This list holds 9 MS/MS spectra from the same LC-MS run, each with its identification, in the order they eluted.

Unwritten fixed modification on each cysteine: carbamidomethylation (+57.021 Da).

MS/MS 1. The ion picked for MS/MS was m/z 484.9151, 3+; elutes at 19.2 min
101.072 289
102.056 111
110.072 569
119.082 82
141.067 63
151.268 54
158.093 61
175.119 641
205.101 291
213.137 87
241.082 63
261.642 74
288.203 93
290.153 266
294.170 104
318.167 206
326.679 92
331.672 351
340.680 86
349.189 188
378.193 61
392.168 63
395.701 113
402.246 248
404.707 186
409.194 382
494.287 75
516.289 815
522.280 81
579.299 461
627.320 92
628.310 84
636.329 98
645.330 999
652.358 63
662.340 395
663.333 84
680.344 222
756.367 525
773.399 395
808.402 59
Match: HRDLGTQENNIR, firm
Formula: C58H97N23O21; Explained intensity: 88%
Fragment matches: 175.119 is y1, 288.203 is y2, 402.246 is y3, 516.289 is y4, 645.330 is y5, 773.399 is y6, 294.170 is b2, 409.194 is b3, 205.101 is b3 2+, 522.280 is b4, 261.642 is b4 2+, 579.299 is b5, 290.153 is b5 2+, 680.344 is b6, 340.680 is b6 2+, 808.402 is b7, 404.707 is b7 2+, 158.093 is y1-NH3, 627.320 is y5-H2O, 628.310 is y5-NH3, 756.367 is y6-NH3, 378.193 is y6-H2O 2+, 392.168 is b3-NH3, 662.340 is b6-H2O, 331.672 is b6-H2O 2+, 395.701 is b7-H2O 2+, 494.287 is a4, 101.072 is imm Q, 102.056 is imm E, 110.072 is imm H

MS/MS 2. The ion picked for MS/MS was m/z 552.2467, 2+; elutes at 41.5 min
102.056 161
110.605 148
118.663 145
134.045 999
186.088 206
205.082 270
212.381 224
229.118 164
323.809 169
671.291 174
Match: NAADAEVVEAD, good
Formula: C44H70N12O21; Explained intensity: 74%
Fragment matches: 134.045 is y1, 205.082 is y2, 186.088 is b2, 671.291 is b7, 229.118 is internal EV, 102.056 is imm E

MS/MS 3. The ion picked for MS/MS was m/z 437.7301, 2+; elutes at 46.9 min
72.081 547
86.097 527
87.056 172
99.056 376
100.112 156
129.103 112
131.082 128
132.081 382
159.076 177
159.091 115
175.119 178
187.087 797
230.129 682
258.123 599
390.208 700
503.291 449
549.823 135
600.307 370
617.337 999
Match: AWNLGTGR, firm
Formula: C38H59N13O11; Explained intensity: 67%
Fragment matches: 175.119 is y1, 390.208 is y4, 503.291 is y5, 617.337 is y6, 258.123 is b2, 600.307 is y6-NH3, 230.129 is a2, 131.082 is internal GT-CO, 159.076 is internal GT, 86.097 is imm L/I, 87.056 is imm N, 159.091 is imm W

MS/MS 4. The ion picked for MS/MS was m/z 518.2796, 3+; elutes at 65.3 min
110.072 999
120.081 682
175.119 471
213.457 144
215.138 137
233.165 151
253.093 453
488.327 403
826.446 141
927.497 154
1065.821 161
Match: FLHDLTGSGHSLLR, good
Formula: C69H109N21O20; Explained intensity: 92%
Fragment matches: 175.119 is y1, 488.327 is y4, 826.446 is y8, 927.497 is y9, 233.165 is a2, 215.138 is internal LT, 253.093 is internal HD, 110.072 is imm H, 120.081 is imm F

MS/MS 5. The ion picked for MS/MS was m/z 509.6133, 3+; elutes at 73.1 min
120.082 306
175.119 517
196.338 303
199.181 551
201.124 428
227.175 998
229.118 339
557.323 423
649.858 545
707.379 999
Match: LDNAAVGELRELAR, good
Formula: C64H111N21O22; Explained intensity: 60%
Fragment matches: 175.119 is y1, 557.323 is y10 2+, 649.858 is y12 2+, 707.379 is y13 2+, 229.118 is b2, 201.124 is a2

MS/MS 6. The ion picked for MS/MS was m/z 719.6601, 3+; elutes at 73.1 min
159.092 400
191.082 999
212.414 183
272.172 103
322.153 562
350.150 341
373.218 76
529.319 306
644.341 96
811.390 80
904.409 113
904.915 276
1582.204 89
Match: YWADNGTFLTGGDDDTRPR, good
Formula: C93H133N27O33; Explained intensity: 55%
Fragment matches: 272.172 is y2, 529.319 is y4, 644.341 is y5, 811.390 is y15 2+, 904.409 is y17 2+, 350.150 is b2, 322.153 is a2, 159.092 is imm W

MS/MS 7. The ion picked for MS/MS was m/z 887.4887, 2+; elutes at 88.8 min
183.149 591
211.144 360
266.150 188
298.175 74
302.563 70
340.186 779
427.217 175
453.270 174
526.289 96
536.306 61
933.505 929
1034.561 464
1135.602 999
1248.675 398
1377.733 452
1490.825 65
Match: VSPIEITTPVTTTMGVK, good
Formula: C78H136N18O26S; Explained intensity: 98%
Fragment matches: 933.505 is y9, 1034.561 is y10, 1135.602 is y11, 1248.675 is y12, 1377.733 is y13, 1490.825 is y14, 526.289 is b5, 266.150 is b3-H2O, 183.149 is internal PI-CO, 211.144 is internal PI, 298.175 is internal SPI, 340.186 is internal PIE, 427.217 is internal SPIE, 453.270 is internal PIEI

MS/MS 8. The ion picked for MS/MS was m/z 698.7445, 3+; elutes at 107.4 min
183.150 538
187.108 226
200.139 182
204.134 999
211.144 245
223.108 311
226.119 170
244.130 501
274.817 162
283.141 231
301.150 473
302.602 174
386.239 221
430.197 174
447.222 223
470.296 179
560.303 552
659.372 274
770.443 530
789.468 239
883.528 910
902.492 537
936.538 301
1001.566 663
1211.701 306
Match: VSNIKDLLPIVDKVIQDGK, firm
Formula: C94H164N24O29; Explained intensity: 81%
Fragment matches: 204.134 is y2, 447.222 is y4, 560.303 is y5, 659.372 is y6, 902.492 is y8, 1001.566 is y9, 1211.701 is y11, 187.108 is b2, 301.150 is b3, 770.443 is b7, 883.528 is b8, 430.197 is y4-NH3, 283.141 is b3-H2O, 183.150 is internal LP-CO, 211.144 is internal LP, 244.130 is internal KD, 470.296 is internal IKDL

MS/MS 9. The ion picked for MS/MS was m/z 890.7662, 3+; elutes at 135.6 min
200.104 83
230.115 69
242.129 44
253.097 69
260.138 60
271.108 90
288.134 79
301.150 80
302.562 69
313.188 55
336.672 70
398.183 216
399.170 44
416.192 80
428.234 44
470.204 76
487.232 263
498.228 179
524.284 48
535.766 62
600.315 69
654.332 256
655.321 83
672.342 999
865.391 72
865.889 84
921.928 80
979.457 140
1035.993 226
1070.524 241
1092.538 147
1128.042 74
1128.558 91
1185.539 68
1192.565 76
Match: WTQAILDLMQAVDDSVPDPERDR, good
Formula: C114H180N32O40S; Explained intensity: 89%
Fragment matches: 672.342 is y5, 336.672 is y5 2+, 1070.524 is y9, 535.766 is y9 2+, 1185.539 is y10, 865.391 is y15 2+, 921.928 is y16 2+, 979.457 is y17 2+, 1035.993 is y18 2+, 1092.538 is y19 2+, 1128.042 is y20 2+, 288.134 is b2, 416.192 is b3, 487.232 is b4, 600.315 is b5, 428.234 is y3-H2O, 654.332 is y5-H2O, 655.321 is y5-NH3, 398.183 is b3-H2O, 399.170 is b3-NH3, 470.204 is b4-NH3, 260.138 is a2, 200.104 is internal QA, 230.115 is internal TQ, 301.150 is internal TQA, 313.188 is internal QAI, 498.228 is internal DPER, 865.889 is y15 2+ isotope

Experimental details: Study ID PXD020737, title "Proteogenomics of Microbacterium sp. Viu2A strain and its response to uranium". Organism of origin: Microbacterium sp. The proteins were cleaved with trypsin. MS instrument: Q Exactive HF.